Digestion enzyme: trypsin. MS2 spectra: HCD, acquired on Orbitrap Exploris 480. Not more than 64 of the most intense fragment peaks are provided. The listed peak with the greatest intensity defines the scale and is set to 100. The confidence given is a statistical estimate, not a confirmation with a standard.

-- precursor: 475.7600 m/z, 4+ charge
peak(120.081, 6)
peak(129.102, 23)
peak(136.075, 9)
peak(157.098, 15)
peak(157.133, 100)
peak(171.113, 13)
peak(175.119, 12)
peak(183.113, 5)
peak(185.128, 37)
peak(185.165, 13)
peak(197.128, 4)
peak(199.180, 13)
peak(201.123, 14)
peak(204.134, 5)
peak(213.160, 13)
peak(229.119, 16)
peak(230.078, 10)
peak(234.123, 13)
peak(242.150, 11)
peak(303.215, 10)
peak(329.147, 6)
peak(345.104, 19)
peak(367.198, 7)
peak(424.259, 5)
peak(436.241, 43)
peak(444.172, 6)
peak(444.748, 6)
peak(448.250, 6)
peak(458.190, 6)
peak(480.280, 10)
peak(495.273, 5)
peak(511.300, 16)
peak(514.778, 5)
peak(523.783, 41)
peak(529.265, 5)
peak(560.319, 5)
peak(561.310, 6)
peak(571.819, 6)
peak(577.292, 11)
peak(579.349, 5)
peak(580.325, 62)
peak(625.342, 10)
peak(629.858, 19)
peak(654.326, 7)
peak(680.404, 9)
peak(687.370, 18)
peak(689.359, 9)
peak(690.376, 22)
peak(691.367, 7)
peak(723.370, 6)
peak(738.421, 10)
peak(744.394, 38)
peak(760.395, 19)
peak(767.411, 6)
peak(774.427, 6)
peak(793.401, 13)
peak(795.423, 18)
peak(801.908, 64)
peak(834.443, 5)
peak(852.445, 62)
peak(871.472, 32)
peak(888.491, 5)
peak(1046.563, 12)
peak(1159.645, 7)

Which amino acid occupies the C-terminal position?
Arginine (R)

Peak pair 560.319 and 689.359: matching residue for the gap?
The distance between the peaks is 129.040, which fits the residue mass of glutamate (E), 129.043.

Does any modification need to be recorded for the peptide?
No modifications to list.

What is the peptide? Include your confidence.
AIIDNDVLGTKAEQEKR (prob. 99%)

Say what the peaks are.
157.133 a2 | 801.908 y14++ | 580.325 y10++ | 523.783 y9++ | 744.394 y13++ | 185.128 b2 | 871.472 y7-NH3 | 629.858 y11++ | 345.104 DND internal | 760.395 y6 | 687.370 y12++ | 229.119 ID internal | 201.123 ID-CO internal | 185.165 VL-CO internal | 171.113 LG internal | 793.401 y14-NH3++ | 213.160 VL internal | 1046.563 y9 | 175.119 y1 | 230.078 DN internal | 303.215 y2 | 689.359 y5 | 1159.645 y10 | 444.172 DNDV internal | 458.190 IDND internal | 329.147 NDV internal | 444.748 y7++ | 723.370 b7-H2O | 514.778 y9-H2O++ | 495.273 y8++ | 888.491 y7 | 560.319 y4
Apparently also in the isolation window: VGDTVLYGK, charge 2, m/z 476.26; its peaks: 157.098 b2 | 204.134 y2 | 367.198 y3 | 480.280 y4 | 579.349 y5 | 795.423 y7 | 852.445 y8